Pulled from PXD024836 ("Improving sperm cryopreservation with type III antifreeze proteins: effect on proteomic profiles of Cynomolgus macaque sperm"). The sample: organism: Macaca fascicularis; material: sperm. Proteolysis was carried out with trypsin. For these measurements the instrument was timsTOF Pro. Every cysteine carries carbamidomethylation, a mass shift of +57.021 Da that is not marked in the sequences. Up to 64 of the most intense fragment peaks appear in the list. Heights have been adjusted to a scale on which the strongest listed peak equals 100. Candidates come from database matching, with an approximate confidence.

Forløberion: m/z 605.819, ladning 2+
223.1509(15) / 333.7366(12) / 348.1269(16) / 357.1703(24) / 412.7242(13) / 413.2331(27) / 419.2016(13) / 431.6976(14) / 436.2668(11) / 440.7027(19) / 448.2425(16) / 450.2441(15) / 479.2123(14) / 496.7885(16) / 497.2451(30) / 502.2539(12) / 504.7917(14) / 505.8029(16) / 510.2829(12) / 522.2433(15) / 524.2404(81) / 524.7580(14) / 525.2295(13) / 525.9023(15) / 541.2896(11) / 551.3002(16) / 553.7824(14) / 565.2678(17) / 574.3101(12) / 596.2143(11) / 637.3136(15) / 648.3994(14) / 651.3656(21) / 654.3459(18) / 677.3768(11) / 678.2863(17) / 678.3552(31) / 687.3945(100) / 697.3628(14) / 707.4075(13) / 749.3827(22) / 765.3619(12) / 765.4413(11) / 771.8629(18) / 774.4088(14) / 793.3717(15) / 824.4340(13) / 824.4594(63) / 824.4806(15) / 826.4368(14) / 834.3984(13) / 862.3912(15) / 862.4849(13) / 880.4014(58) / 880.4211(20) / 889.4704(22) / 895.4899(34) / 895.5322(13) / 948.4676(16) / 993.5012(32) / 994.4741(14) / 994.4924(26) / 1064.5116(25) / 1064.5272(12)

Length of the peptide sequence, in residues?
The peptide has 11 residues.

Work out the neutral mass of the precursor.
Result 1209.623 Da; calc: (m/z − 1.00728) × 2.

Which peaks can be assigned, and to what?
357.1703 is LQD internal, 412.7242 is y7²⁺, 431.6976 is b8-H2O²⁺, 440.7027 is b8²⁺, 448.2425 is y8²⁺, 450.2441 is AHLQ internal, 497.2451 is b9²⁺, 504.7917 is y9²⁺, 524.2404 is b5, 553.7824 is y10-NH3²⁺, 574.3101 is y5, 637.3136 is b6, 687.3945 is y6, 824.4594 is y7, 862.3912 is b8-H2O, 880.4211 is b8, 895.4899 is y8, 993.5012 is b9, 1064.5272 is b10

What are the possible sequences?
SDLAHLQDLAK
Confidence: 99%

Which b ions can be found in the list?
b5, b6, b8, b9 and b10.

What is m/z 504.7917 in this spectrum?
The signal at m/z 504.7917 corresponds to y9²⁺, namely the last 9 residues (LAHLQDLAK), charge 2+.